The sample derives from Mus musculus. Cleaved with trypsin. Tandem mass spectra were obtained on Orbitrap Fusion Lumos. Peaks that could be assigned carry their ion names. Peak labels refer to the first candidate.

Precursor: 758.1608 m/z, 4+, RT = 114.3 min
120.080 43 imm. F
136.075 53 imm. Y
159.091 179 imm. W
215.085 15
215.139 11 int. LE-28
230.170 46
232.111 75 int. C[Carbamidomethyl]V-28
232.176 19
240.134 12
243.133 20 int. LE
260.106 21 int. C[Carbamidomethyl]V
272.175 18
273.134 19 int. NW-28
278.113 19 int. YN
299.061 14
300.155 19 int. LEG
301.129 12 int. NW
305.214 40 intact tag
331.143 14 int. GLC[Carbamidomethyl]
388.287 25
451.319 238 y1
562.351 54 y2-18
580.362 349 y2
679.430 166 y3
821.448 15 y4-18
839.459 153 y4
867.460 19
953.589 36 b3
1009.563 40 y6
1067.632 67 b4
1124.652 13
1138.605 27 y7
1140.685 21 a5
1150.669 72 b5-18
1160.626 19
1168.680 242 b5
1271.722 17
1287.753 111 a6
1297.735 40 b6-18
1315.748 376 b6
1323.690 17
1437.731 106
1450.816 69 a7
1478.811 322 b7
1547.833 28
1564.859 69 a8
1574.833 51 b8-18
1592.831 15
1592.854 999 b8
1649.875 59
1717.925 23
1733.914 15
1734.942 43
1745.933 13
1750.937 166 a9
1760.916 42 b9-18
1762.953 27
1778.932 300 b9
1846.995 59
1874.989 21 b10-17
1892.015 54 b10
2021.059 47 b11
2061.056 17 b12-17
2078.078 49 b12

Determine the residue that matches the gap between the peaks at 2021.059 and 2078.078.
The gap equals 57.019 and corresponds to glycine (G), which has a residue mass of 57.021.

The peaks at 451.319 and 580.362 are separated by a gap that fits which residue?
The gap comes to 129.043. The residue that fits is glutamate (E), residue mass 129.043.

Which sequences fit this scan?
[TMTpro]-SK[TMTpro]ENTFYNWLEGLC[Carbamidomethyl]VEK[TMTpro]
Match probability: 0.99

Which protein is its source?
ERO1-like protein alpha (Ero1a, Q8R180), residues 224 to 240.

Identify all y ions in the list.
y1, y2, y3, y4, y6 and y7.